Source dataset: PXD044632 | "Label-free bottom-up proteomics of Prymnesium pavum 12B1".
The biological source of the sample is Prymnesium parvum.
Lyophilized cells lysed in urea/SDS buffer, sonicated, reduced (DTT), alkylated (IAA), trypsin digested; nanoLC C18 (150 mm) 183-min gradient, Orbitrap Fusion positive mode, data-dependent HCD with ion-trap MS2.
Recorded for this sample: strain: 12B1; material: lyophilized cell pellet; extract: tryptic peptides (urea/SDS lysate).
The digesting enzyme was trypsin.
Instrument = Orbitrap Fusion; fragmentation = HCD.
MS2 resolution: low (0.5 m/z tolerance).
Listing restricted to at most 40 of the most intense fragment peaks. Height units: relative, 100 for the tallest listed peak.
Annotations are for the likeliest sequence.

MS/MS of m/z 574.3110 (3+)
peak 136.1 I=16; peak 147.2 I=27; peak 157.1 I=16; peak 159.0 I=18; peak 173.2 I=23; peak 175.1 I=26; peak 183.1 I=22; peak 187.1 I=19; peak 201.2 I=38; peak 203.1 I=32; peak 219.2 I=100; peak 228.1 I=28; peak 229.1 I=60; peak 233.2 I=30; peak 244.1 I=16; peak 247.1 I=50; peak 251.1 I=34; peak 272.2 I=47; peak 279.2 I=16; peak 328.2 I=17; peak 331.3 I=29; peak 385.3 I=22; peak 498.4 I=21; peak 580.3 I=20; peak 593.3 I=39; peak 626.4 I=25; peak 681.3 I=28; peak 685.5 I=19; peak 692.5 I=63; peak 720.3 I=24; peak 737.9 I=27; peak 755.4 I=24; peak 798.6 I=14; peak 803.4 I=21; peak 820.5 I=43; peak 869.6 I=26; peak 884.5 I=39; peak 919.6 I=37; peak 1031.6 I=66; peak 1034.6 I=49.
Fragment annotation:
* 175.1 = y1
* 272.2 = y2
* 385.3 = y3
* 498.4 = y4
* 626.4 = y5
* 755.4 = y6
* 884.5 = y7
* 1031.6 = y8
* 580.3 = y9++
* 681.3 = y11++
* 737.9 = y12++
* 247.1 = b2
* 157.1 = y1-H2O
* 229.1 = b2-H2O
* 219.2 = a2
Putative peptide: VFISDKFEEQLLPR (almost certain)
Precursor mass error: -4.9 ppm
Bond coverage: 11 of 13
Protein match: Histidine kinase/HSP90-like ATPase domain-containing protein (AB1Y20_002618, A0AB34JB56)
Residues whose order the peaks leave open: V1-F2, S4-D5